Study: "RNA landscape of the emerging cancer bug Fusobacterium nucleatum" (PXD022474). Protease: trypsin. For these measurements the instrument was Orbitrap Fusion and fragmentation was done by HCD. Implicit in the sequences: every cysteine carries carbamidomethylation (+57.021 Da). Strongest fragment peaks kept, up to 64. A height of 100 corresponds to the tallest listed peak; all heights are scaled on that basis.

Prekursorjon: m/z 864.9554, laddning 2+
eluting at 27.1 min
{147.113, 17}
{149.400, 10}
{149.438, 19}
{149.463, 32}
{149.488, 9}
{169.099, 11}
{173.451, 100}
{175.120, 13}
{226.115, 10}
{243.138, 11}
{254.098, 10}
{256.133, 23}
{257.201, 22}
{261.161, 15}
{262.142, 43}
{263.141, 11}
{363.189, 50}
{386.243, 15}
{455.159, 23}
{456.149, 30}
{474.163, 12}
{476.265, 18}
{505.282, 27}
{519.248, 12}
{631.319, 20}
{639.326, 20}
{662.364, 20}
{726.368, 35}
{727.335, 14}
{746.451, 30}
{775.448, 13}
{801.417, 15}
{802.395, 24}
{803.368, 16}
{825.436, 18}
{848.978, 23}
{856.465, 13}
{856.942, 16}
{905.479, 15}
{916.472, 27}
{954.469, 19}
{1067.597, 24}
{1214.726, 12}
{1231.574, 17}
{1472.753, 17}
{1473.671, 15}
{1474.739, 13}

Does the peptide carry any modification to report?
Modifications to report: none.

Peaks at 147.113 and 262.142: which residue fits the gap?
Here the gap is 115.029, a match for aspartate (D) with its residue mass of 115.027.

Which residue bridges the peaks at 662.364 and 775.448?
Between the peaks lies a gap of 113.084, matching leucine or isoleucine (L/I), for which the residue mass is 113.084.

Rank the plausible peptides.
KKEEFLEVSYLTDK
P(correct): 0.99

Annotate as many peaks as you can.
147.113,y1+
257.201,b2+
262.142,y2+
363.189,y3+
386.243,b3+
476.265,y4+
519.248,internal-EEFL
639.326,y5+
662.364,b5+
726.368,y6+
775.448,b6+
825.436,y7+
954.469,y8+

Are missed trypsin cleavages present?
Yes, 2; the enzyme did not cut after K1 and K2.

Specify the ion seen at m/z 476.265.
The peak at m/z 476.265 is assigned to y4+, which represents the last 4 residues (LTDK), charge 1+.

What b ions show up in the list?
b2, b3, b5 and b6.